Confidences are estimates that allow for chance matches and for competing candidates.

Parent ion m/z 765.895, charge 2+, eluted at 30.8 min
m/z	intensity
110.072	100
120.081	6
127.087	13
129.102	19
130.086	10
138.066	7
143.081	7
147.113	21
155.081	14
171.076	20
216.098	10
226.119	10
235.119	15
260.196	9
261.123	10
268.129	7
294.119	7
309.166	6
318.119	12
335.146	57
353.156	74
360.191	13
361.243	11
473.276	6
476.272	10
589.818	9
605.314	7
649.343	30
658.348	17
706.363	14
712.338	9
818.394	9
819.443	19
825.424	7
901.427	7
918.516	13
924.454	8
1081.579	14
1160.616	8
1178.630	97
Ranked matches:
1) SQHPYVLTEDTLK [confident]
Calculated mass: 1529.7726 Da
Protein match: Collagen alpha-3(VI) chain (COL6A3, P12111)
Species: Homo sapiens
Neutral mass: 1529.775 Da
Residues the ladder does not order: S1-Q2
Assignments: 110.072 is imm(H); 129.102 is y1-H2O; 130.086 is y1-NH3; 147.113 is y1; 216.098 is b2; 235.119 is int. HP; 260.196 is y2; 261.123 is int. PY; 335.146 is b3-H2O; 353.156 is b3; 360.191 is int. PYV; 361.243 is y3; 473.276 is int. PYVL; 476.272 is y4; 589.818 is y10²⁺; 605.314 is y5; 649.343 is y11-H2O²⁺; 658.348 is y11²⁺; 706.363 is y6; 712.338 is b6; 819.443 is y7; 825.424 is b7; 918.516 is y8; 1081.579 is y9; 1160.616 is y10-H2O; 1178.630 is y10

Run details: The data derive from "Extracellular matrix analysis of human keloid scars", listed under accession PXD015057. The biological source of the sample is Homo sapiens. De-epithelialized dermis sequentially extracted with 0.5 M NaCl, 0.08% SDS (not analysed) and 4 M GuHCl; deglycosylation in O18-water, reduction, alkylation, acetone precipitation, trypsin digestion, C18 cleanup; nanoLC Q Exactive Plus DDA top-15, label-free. The sample was digested using trypsin.